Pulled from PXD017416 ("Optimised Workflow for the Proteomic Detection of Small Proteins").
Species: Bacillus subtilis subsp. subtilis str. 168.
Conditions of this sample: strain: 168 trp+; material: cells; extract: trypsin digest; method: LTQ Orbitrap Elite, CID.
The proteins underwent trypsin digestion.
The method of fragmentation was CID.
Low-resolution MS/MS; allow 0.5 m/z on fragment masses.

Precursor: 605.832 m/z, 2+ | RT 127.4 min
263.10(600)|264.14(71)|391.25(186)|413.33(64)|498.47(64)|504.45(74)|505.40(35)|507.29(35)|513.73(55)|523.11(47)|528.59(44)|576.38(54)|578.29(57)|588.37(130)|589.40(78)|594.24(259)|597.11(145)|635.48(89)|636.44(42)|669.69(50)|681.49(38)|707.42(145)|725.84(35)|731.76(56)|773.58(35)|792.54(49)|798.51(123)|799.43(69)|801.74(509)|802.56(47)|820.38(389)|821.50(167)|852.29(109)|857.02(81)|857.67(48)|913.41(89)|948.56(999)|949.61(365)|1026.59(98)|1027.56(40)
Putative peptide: IALDYMLKPF (99%)
Mods: none | Explained intensity: 67% | Cleavages seen: 7 of 9 | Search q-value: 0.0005 | Source protein: Probable ribosomal RNA small subunit methyltransferase B (rsmB, P94464) | Residues: 57-66 | Protein's organism: Bacillus subtilis | Precursor neutral mass: 1209.649 Da | Residues whose order the peaks leave open: I1-A2, P9-F10
Identified fragments:
263.10 → y2
391.25 → y3
413.33 → b4
504.45 → y4
513.73 → y8^2
576.38 → b5
597.11 → precursor-H2O^2
635.48 → y5
636.44 → y5 13C
707.42 → b6
792.54 → a7
798.51 → y6
799.43 → y6 13C
820.38 → b7
821.50 → b7 13C
913.41 → y7
948.56 → b8
949.61 → b8 13C
1026.59 → y8